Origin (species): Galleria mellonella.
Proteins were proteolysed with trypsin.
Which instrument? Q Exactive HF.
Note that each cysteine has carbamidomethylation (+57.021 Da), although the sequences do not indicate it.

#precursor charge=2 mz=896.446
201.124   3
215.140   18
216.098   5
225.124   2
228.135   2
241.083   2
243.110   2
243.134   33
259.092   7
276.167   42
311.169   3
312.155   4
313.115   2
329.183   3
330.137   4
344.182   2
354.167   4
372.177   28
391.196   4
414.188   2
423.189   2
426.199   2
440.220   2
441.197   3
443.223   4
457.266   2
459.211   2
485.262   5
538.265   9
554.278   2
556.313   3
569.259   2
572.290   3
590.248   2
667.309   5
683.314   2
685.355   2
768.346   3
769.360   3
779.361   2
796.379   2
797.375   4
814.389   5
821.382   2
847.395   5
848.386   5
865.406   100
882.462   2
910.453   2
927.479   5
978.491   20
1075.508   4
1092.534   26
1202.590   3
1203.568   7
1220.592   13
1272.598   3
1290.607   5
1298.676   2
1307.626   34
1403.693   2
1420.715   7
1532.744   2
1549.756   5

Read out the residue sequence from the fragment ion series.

The precursor's neutral mass is 1790.877 Da, given m/z 896.446 and charge 2+.

y series (read from the C-terminus; start 19.018, water plus a proton):
y2 276.167: +257.149 = a gap, perhaps E + K, or R + T
y3 391.196: +115.029 = D
y4 538.265: +147.069 = F
y5 667.309: +129.044 = E
y7 865.406: +198.097 = a gap, perhaps P + T
y8 978.491: +113.085 = L/I
y9 1092.534: +114.043 = N
y10 1220.592: +128.058 = Q
y11 1307.626: +87.034 = S
y12 1420.715: +113.089 = L/I
y13 1549.756: +129.041 = E
From the end of the y ladder to the whole peptide (MH+): 242.13 = a gap, perhaps E + L/I, or K + N

Series: b; read from: N-terminus; start: a proton (1.007):
b2 243.134: +242.127 = a gap, perhaps E + L/I, or K + N
b3 372.177: +129.043 = E
b4 485.262: +113.085 = L/I
b5 572.290: +87.028 = S
b7 814.389: +242.099 = a gap, perhaps N + Q
b8 927.479: +113.090 = L/I

From these steps alone: [242.127 Da]ELSQNL[198.097 Da]EFD[257.149 Da]. L stands for leucine or isoleucine, which have the same mass.

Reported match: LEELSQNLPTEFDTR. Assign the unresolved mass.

The gap of 242.127 is LE, calculated 242.127.
The gap of 198.097 is PT, calculated 198.100.
The gap of 257.149 is TR, calculated 257.149.
Calculated mass 1790.869 Da; observed 1790.877 Da.

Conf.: 0.99
What each peak is: 865.406 is y7, 276.167 is y2, 1307.626 is y11, 243.134 is b2, 372.177 is b3, 1092.534 is y9, 978.491 is y8, 215.140 is a2, 1220.592 is y10, 538.265 is y4, 1420.715 is y12, 259.092 is int EE, 1203.568 is y10-NH3, 848.386 is y7-NH3, 667.309 is y5, 1290.607 is y11-NH3, 847.395 is y7-H2O, 1549.756 is y13, 216.098 is int SQ, 485.262 is b4, 927.479 is b8, 814.389 is b7, 391.196 is y3, 443.223 is int LSQN, 354.167 is b3-H2O, 797.375 is b7-NH3, 1075.508 is y9-NH3, 572.290 is b5, 329.183 is int LSQ, 1202.590 is y10-H2O, 201.124 is int LS, 225.124 is b2-H2O, 457.266 is a4, 554.278 is b5-H2O, 241.083 is int EE-H2O, 1403.693 is y12-NH3, 796.379 is b7-H2O, 459.211 is int EELS, 344.182 is a3, 243.110 is int QN, 910.453 is b8-NH3, 228.135 is int NL, 590.248 is int PTEFD